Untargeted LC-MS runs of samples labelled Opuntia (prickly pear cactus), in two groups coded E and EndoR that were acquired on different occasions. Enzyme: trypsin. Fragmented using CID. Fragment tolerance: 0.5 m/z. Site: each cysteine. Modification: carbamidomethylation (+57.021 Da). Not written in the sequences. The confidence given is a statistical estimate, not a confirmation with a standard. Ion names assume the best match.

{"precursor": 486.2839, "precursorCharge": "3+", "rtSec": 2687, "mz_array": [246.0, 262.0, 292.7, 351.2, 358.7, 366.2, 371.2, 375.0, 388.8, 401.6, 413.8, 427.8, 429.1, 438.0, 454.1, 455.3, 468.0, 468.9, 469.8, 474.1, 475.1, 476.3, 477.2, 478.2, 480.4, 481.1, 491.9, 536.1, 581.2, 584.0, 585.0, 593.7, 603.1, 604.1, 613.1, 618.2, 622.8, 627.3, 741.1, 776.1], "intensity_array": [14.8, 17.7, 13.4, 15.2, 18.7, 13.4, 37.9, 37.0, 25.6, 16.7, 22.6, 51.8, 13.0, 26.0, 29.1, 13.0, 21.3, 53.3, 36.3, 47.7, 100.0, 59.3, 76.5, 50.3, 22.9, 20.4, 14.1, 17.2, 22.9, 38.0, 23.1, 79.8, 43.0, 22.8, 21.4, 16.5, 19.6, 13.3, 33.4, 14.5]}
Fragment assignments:
y7²⁺ 358.7
b6²⁺ 371.2
b7²⁺ 427.8
y5 475.1
prec-H2O³⁺ 480.4
b8²⁺ 491.9
y6 603.1
y6+i 604.1
b5 613.1
b11-H2O²⁺ 618.2
b11²⁺ 627.3
b6 741.1
Top candidate: KLEIEQLQGTIGK
How sure: probable
Mods: none
Formula: C64H113N17O21
Monoisotopic mass: 1455.8297 Da
Share of listed intensity explained: 32%
Bonds covered: 5 of 12
Measured neutral mass: 1455.830 Da